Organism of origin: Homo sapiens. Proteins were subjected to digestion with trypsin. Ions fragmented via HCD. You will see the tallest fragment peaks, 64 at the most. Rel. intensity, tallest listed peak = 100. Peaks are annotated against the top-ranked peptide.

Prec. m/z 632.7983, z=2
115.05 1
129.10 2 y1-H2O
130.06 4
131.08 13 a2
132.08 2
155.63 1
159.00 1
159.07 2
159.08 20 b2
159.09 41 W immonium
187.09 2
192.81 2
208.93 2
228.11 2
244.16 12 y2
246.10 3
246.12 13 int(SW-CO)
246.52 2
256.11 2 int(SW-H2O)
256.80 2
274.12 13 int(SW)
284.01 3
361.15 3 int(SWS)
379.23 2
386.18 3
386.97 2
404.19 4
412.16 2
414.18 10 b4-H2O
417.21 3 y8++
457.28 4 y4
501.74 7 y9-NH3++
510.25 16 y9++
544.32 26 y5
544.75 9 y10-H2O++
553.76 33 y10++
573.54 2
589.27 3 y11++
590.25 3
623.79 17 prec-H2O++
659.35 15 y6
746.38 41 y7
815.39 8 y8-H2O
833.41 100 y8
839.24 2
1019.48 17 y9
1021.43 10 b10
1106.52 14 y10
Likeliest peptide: SASWSSDSGRPK
Match probability: 0.99
Modified residues: none; Calculated mass: 1263.5844 Da; Cleavages seen: 9 of 11; Protein match: Alpha-protein kinase 1 (ALPK1, Q96QP1); Protein positions: 719-730; Organism: Homo sapiens; Stretches of unproven order: G9-R10, P11-K12